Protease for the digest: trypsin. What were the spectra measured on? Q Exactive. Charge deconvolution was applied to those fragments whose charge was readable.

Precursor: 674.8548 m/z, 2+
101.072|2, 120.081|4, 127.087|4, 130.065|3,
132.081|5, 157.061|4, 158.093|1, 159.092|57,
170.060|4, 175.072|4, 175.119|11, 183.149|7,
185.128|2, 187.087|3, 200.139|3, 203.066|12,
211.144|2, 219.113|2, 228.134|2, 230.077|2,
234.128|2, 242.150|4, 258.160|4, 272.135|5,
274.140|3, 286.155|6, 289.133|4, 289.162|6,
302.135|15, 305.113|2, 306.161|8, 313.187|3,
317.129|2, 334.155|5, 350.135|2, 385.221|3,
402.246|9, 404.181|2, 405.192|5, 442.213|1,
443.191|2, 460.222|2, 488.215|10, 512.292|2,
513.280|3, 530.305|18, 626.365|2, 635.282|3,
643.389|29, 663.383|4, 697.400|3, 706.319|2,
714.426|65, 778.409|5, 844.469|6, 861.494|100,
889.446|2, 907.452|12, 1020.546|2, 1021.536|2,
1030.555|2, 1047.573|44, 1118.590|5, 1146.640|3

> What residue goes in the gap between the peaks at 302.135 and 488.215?
The residue matching the gap of 186.080 is tryptophan (W), residue mass 186.079.

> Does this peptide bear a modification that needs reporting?
No, none.

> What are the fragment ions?
mz,ion
175.119,y1
289.162,y2
402.246,y3
530.305,y4
643.389,y5
714.426,y6
861.494,y7
1047.573,y8
1146.640,y9
203.066,b2
302.135,b3
488.215,b4
635.282,b5
706.319,b6
158.093,y1-NH3
272.135,y2-NH3
385.221,y3-NH3
512.292,y4-H2O
513.280,y4-NH3
626.365,y5-NH3
697.400,y6-NH3
844.469,y7-NH3
1030.555,y8-NH3
175.072,a2
274.140,a3
460.222,a4
185.128,AL internal
200.139,LN-CO internal
219.113,FA internal
228.134,LN internal
242.150,LQ internal
258.160,VW-CO internal
286.155,VW internal
306.161,WF-CO internal
313.187,ALQ internal
334.155,WF internal
405.192,WFA internal
101.072,immonium Q
120.081,immonium F
159.092,immonium W

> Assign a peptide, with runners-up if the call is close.
#1 SDVWFALQLNR 99%

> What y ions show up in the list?
y1, y2, y3, y4, y5, y6, y7, y8 and y9.